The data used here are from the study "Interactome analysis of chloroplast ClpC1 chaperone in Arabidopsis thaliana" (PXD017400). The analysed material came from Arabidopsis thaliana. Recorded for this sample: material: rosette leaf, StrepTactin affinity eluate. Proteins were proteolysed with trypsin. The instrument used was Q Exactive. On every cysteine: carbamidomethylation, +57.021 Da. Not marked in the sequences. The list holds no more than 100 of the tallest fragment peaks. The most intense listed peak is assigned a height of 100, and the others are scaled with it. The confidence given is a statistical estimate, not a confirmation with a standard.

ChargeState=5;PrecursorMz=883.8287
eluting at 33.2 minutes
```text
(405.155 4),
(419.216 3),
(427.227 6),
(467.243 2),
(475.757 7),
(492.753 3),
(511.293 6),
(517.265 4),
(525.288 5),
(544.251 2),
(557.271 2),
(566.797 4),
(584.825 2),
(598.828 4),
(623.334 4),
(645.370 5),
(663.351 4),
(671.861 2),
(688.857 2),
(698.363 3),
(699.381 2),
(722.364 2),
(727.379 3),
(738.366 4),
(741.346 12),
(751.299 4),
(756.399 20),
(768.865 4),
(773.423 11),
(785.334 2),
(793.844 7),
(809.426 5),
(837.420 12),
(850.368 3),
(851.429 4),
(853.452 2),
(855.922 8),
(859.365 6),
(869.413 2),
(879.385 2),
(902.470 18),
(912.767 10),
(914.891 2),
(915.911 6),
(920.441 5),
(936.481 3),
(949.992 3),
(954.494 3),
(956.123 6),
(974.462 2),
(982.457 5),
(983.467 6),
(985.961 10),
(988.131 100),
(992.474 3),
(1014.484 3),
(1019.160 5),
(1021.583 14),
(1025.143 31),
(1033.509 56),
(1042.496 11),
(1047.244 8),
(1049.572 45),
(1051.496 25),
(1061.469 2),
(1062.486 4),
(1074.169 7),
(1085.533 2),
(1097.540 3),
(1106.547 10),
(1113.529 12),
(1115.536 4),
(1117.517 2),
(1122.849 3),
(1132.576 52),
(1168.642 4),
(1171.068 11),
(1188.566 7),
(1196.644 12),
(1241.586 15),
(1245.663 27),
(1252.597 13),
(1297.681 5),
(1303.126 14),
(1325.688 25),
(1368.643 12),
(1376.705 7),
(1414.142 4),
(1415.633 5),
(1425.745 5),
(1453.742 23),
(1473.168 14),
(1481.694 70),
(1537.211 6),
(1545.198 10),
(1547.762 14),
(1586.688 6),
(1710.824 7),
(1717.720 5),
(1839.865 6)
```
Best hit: LVNSREGPPVFEQPEMTYEKLMEYGNMLVMEQENVKR [very high, 99%]
Elemental formula: C192H304N50O61S4
Calculated mass: 4414.1106 Da
Matched intensity: 72%
Bond coverage: 25 of 36
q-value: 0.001
Measured neutral mass: 4414.107 Da
Residues whose order the peaks leave open: L1-E6, P14-E15, G25-N26, E33-R37
Ion assignments: b8(2+) = 427.227 | b9-NH3(2+) = 467.243 | b9(2+) = 475.757 | y8(2+) = 517.265 | b10(2+) = 525.288 | y9(2+) = 566.797 | b11(2+) = 598.828 | y10(2+) = 623.334 | y5 = 645.370 | b12(2+) = 663.351 | y11(2+) = 688.857 | b6 = 699.381 | b13(2+) = 727.379 | int(PEMTYE) = 751.299 | b7 = 756.399 | y6 = 773.423 | b8 = 853.452 | y14(2+) = 855.922 | y7 = 902.470 | y22(3+) = 912.767 | y15(2+) = 920.441 | y16(2+) = 985.961 | y24(3+) = 988.131 | a10 = 1021.583 | y8 = 1033.509 | y17(2+) = 1042.496 | b10 = 1049.572 | y18-H2O(2+) = 1097.540 | y18(2+) = 1106.547 | y9-NH3 = 1115.536 | y27(3+) = 1122.849 | y9 = 1132.576 | a11 = 1168.642 | y19(2+) = 1171.068 | b11 = 1196.644 | y10 = 1245.663 | y20(2+) = 1252.597 | a12 = 1297.681 | y21(2+) = 1303.126 | b12 = 1325.688 | y22(2+) = 1368.643 | y11 = 1376.705 | a13 = 1425.745 | b13 = 1453.742 | y24-NH3(2+) = 1473.168 | y24(2+) = 1481.694 | y25-NH3(2+) = 1537.211 | y13 = 1547.762 | y14 = 1710.824 | y15 = 1839.865